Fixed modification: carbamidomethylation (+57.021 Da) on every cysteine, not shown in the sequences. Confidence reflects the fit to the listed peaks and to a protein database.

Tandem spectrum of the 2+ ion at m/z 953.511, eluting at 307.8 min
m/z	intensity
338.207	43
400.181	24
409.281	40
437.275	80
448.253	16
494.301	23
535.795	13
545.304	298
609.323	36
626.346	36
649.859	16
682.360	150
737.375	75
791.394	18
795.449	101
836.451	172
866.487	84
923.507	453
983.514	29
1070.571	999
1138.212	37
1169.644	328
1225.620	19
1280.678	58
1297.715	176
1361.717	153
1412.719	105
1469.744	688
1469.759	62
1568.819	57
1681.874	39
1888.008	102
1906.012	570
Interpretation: [-17.0265]-QLLVGDQVFGALHPTATR (firm)
Modifications: cyclisation to pyroglutamate on the N-terminus | Elemental formula: C86H136N24O25 | Protein's organism: Physcomitrium patens | Precursor neutral mass: 1905.007 Da
Identified fragments: 338.207 b3, 400.181 internal-VGDQ, 409.281 a4, 437.275 b4, 448.253 y4, 494.301 b5, 535.795 y10^2, 545.304 y5, 609.323 b6, 682.360 y6, 737.375 b7, 795.449 y7, 836.451 b8, 866.487 y8, 923.507 y9, 983.514 b9, 1070.571 y10, 1169.644 y11, 1280.678 y12-17, 1297.715 y12, 1361.717 b13, 1412.719 y13, 1469.744 y14, 1568.819 y15, 1681.874 y16, 1906.012 precursor

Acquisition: Sample origin: Physcomitrium patens. enzyme=trypsin. Note that the instrument was LTQ Orbitrap Velos.